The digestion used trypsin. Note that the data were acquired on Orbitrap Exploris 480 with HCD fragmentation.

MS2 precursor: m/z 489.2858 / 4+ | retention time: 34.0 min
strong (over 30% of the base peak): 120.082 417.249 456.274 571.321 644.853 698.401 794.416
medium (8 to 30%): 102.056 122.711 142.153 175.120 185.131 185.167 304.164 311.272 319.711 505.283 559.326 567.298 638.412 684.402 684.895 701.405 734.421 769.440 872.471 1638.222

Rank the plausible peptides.
WRLPLFLRPSEAALER
Assignment confidence: firm

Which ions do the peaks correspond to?
175.120: y1 | 304.164: y2 | 417.249: y3 | 559.326: y5 | 571.321: y10++ | 644.853: y11++ | 701.405: y12++ | 456.274: b3 | 698.401: b11++ | 769.440: b13++ | 185.131: int(AL) | 102.056: imm. E | 120.082: imm. F

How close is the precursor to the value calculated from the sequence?
That is an error of +9.8 ppm, since the calculated m/z is 489.2810.